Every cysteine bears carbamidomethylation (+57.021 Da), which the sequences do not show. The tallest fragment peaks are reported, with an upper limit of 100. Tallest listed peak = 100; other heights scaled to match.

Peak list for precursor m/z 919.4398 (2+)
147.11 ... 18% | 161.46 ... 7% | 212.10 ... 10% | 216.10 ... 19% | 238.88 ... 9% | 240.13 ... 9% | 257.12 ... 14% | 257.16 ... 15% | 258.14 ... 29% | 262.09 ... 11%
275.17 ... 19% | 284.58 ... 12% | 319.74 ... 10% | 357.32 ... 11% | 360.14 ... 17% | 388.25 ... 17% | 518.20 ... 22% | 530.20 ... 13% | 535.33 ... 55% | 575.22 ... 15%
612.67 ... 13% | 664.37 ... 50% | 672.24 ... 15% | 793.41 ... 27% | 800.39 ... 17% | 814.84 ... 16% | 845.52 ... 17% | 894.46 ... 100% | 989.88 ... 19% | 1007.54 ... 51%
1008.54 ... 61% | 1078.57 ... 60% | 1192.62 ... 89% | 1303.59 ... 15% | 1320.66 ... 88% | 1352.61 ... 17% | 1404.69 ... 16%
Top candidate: AANNM[+15.9949]GANAITEEFLQK (tentative) or AANNM[+15.9949]GANALTEEFLQK (tentative)
Peak identities (top candidate):
147.11,y1
257.12,b3
257.16,y2-H2O
258.14,y2-NH3
262.09,int NM[+15.9949]
275.17,y2
360.14,int TEE
388.25,y3
518.20,b5
535.33,y4
575.22,b6
664.37,y5
793.41,y6
894.46,y7
1007.54,y8
1008.54,y8 isotope
1078.57,y9
1192.62,y10

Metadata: The digest was prepared with trypsin. The method of fragmentation was HCD.